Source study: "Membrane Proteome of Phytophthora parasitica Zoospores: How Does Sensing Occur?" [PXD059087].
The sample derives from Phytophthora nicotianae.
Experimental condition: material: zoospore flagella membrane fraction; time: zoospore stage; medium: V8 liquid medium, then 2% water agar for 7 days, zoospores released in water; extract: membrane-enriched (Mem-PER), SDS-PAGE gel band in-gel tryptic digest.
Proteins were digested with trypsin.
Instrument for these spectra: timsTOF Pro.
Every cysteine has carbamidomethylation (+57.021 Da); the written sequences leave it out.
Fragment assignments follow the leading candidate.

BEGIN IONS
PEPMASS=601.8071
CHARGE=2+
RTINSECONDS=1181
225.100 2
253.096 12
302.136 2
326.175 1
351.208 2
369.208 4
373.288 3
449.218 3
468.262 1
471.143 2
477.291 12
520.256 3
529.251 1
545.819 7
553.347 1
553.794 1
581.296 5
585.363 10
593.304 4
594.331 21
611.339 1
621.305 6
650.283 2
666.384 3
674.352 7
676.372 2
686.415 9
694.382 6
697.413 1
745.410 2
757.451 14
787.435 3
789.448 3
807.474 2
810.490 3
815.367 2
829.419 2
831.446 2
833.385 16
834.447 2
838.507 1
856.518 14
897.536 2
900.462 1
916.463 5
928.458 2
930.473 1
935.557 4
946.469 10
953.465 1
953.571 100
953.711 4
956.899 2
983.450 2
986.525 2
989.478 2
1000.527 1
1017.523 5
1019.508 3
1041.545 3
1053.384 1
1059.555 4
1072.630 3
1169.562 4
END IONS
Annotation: y6 674.352, y7 787.435, y8 916.463, y9 1017.523
Rank 1: NATELAALDER, 90%
Elemental formula: C49H83N15O20; Monoisotopic mass: 1201.5939 Da; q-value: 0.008; Order not fixed by the main ion series: N1-A2, A6-R11